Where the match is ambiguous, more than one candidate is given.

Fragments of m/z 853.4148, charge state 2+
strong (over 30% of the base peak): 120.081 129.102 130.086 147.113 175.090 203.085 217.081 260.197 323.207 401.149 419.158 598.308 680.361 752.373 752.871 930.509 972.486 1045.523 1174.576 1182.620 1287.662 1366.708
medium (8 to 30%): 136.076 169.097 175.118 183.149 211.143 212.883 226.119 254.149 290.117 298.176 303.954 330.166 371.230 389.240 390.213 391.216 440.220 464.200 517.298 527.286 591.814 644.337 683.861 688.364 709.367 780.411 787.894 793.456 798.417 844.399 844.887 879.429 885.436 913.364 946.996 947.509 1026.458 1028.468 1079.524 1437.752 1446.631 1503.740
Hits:
* MASEIEDHIYQELK - confident, 99%
Elemental formula: C74H116N18O26S
Theoretical neutral mass: 1704.8029 Da
Intensity explained: 58%
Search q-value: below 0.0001
From protein: Transcription elongation factor A protein 3 (TCEA3, O75764)
Observed mass: 1704.815 Da
Order not shown by the fragments: none
Peak labels:
- 129.102: y1-H2O
- 130.086: y1-NH3
- 136.076: imm Y
- 147.113: y1
- 175.090: a2
- 203.085: b2
- 217.081: int. SE
- 260.197: y2
- 290.117: b3
- 330.166: int. SEI
- 371.230: y3-H2O
- 389.240: y3
- 401.149: b4-H2O
- 419.158: b4
- 517.298: y4
- 644.337: y10 2+
- 680.361: y5
- 752.373: y12 2+
- 752.871: y12 2+ M+1
- 787.894: y13 2+
- 793.456: y6
- 844.399: precursor-H2O 2+
- 844.887: precursor-NH3 2+
- 913.364: b8
- 930.509: y7
- 1026.458: b9
- 1045.523: y8
- 1174.576: y9
- 1287.662: y10
- 1446.631: b12
- 1503.740: y12
Apparently also in the isolation window: ASLPPKPGTMAAGGGGPAPLSSAAPSPLSSSLGTAGHR [z=4] - y1 175.118, y6 598.308, y8 798.417, y10 972.486, y12 1182.620, y14 1366.708, y15 1437.752

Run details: Organism(s): Homo sapiens. Sample conditions: run type: blank. Proteins were cut into peptides with trypsin. Measured on Q Exactive HF (HCD).